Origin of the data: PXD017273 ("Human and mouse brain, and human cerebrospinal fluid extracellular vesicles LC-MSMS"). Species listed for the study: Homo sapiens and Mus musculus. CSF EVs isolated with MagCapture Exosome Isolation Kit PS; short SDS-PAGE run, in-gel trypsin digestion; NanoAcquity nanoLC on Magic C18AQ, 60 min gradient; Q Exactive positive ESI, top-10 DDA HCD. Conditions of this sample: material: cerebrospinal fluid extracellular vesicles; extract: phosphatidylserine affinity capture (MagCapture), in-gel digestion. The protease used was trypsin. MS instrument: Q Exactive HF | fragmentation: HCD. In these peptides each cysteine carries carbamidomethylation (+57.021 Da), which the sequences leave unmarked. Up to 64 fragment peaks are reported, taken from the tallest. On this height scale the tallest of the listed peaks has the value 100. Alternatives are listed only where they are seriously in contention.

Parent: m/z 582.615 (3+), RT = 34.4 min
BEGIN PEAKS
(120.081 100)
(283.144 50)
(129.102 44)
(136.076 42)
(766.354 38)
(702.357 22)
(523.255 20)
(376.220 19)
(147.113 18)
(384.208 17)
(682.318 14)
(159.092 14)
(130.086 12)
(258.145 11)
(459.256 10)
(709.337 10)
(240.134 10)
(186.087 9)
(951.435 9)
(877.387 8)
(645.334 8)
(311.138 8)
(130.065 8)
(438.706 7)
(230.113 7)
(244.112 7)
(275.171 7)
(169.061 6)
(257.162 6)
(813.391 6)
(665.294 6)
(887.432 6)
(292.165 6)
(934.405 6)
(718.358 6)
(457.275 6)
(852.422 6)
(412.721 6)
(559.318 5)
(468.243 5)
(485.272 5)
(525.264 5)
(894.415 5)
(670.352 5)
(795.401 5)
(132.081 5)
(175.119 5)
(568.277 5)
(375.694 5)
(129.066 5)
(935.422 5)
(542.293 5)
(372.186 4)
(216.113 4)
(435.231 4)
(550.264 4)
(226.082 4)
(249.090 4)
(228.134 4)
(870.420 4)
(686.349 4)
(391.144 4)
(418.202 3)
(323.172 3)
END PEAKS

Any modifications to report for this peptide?
Modified: yes (oxidation on M11).

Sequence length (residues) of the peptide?
Peptide length = 14 residues.

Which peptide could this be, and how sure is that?
FYKENLGQGWM[+15.9949]TQK
Chance of being right: 0.99
Other contenders: none

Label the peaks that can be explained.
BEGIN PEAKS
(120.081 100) [F immonium]
(283.144 50) [a2]
(129.102 44) [y1-H2O]
(136.076 42) [Y immonium]
(766.354 38) [y6]
(702.357 22) [y6-CH4SO]
(523.255 20) [y4]
(376.220 19) [y3]
(147.113 18) [y1]
(384.208 17) [none]
(682.318 14) [b5]
(159.092 14) [W immonium]
(130.086 12) [y1-NH3]
(258.145 11) [y2-NH3]
(459.256 10) [y4-CH4SO]
(709.337 10) [y5]
(240.134 10) [none]
(186.087 9) [internal GQ]
(951.435 9) [y8]
(877.387 8) [y7-NH3]
(645.334 8) [y5-CH4SO]
(311.138 8) [b2]
(130.065 8) [none]
(438.706 7) [y7-H2O^2+]
(230.113 7) [internal TQ]
(244.112 7) [none]
(275.171 7) [y2]
(169.061 6) [none]
(257.162 6) [y2-H2O]
(813.391 6) [none]
(665.294 6) [b5-NH3]
(887.432 6) [y8-CH4SO]
(292.165 6) [internal YK]
(934.405 6) [y8-NH3]
(718.358 6) [y12^2+]
(457.275 6) [none]
(852.422 6) [b7]
(412.721 6) [none]
(559.318 5) [none]
(468.243 5) [none]
(485.272 5) [internal KENL]
(525.264 5) [none]
(894.415 5) [y7]
(670.352 5) [none]
(795.401 5) [b6]
(132.081 5) [none]
(175.119 5) [none]
(568.277 5) [b4]
(375.694 5) [none]
(129.066 5) [none]
(935.422 5) [none]
(542.293 5) [none]
(372.186 4) [internal KEN]
(216.113 4) [none]
(435.231 4) [none]
(550.264 4) [b4-H2O]
(226.082 4) [none]
(249.090 4) [internal M[+15.9949]T]
(228.134 4) [internal NL]
(870.420 4) [none]
(686.349 4) [y12-CH4SO^2+]
(391.144 4) [internal GWM[+15.9949]]
(418.202 3) [b7-NH3^2+]
(323.172 3) [none]
END PEAKS

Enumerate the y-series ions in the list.
y1, y2, y3, y4, y5, y6, y7, y8 and y12.

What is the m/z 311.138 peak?
The ion b2 accounts for m/z 311.138: the first 2 residues (FY), charge 1+.